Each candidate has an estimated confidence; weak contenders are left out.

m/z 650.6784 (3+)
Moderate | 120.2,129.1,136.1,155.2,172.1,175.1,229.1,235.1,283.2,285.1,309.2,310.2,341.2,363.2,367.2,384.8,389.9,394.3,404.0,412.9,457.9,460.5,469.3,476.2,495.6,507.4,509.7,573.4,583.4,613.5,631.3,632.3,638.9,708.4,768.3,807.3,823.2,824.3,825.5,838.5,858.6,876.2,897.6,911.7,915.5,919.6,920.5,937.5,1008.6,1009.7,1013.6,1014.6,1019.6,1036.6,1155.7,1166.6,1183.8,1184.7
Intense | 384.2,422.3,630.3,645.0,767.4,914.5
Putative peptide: QATGRPNVIVFHGGFHGR [very strong]
Elemental formula: C87H132N30O22; Calculated monoisotopic mass: 1949.0132 Da; Matched intensity: 59%; Protein match: (S)-3-amino-2-methylpropionate transaminase (MSMEI_2427, I7FBL3); Species: Mycolicibacterium smegmatis; Precursor neutral mass: 1949.013 Da; Stretches of unproven order: G4-N7, G14-G17
Fragment annotation:
* 175.1 = y1
* 573.4 = y5
* 630.3 = y6
* 767.4 = y7
* 384.2 = y7²⁺
* 914.5 = y8
* 457.9 = y8²⁺
* 1013.6 = y9
* 507.4 = y9²⁺
* 613.5 = y11²⁺
* 825.5 = y15²⁺
* 876.2 = y16²⁺
* 911.7 = y17²⁺
* 363.2 = b7²⁺
* 412.9 = b8²⁺
* 937.5 = b9
* 469.3 = b9²⁺
* 1036.6 = b10
* 1183.8 = b11
* 283.2 = b3-H2O
* 341.2 = b4-NH3
* 708.4 = b7-NH3
* 919.6 = b9-H2O
* 172.1 = a2
* 583.4 = b11-H2O²⁺ or a6
* 645.0 = prec-H2O³⁺
* 120.2 = Imm-F
* 631.3 = y6 iso1
* 768.3 = y7 iso1
* 915.5 = y8 iso1
* 1014.6 = y9 iso1
* 1184.7 = b11 iso1

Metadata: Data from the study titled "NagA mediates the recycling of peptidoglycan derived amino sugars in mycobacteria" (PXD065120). The sample was taken from Mycolicibacterium smegmatis. Sample details: material: whole cells; medium: Middlebrook 7H9; time: mid-exponential phase (OD600 0.8); genotype: wild type. The protease here was trypsin. The data come from Orbitrap Fusion. Expect fragment mass errors of up to 0.5 m/z.